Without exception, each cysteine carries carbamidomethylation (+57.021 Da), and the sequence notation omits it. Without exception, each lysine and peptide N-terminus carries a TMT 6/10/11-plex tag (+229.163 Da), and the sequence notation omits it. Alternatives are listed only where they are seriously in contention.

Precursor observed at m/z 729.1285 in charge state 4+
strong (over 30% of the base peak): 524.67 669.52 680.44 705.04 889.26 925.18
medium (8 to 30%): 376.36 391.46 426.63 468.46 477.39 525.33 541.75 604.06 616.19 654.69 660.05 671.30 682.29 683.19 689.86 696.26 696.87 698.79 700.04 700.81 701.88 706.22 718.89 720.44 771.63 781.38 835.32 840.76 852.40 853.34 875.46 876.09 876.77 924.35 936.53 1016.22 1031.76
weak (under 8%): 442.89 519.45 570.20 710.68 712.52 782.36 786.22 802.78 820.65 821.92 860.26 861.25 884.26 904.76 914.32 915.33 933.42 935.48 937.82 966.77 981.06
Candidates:
- TGMYVATLAGSQS[+79.9663]PKPLMVHMR (confidence 70%)
- TGMYVATLAGS[+79.9663]QSPKPLMVHMR (confidence 30%)
These differ only in where the modification sits.
From protein: Sodium-dependent proline transporter (Slc6a7, Q6PGE7); Location: 588-609; Species: Mus musculus; Observed mass: 2912.485 Da
Matched peaks for the first candidate: 669.52 (y9(2+)), 682.29 (b4), 705.04 (precursor-H3PO4(4+)), 781.38 (b5), 782.36 (b5 iso1), 786.22 (y6), 852.40 (b6), 853.34 (b6 iso1), 875.46 (y14-H3PO4(2+)), 889.26 (y13(2+)), 924.35 (y14(2+)), 935.48 (b7-H2O), 981.06 (y15(2+)), 1016.22 (b15(2+)), 1031.76 (y16(2+))

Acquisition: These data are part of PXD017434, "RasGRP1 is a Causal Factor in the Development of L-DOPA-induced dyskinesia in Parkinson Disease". Source organism: Mus musculus. The study asks how striatal RasGRP1 contributes to L-DOPA-induced dyskinesia in a 6-hydroxydopamine lesioned mouse model of Parkinson disease. Striatum from wild type and RasGRP1 knockout mice treated with L-DOPA was analysed by TMT-labelled phosphoproteomics, with both genotypes multiplexed in each plex. Sample conditions: material: striatum; treatment: L-DOPA; extract: phosphopeptide enrichment (Fe-NTA). The proteins were cleaved with trypsin. Acquired on Orbitrap Fusion with CID. The fragment scans are low resolution (about ±0.5 m/z).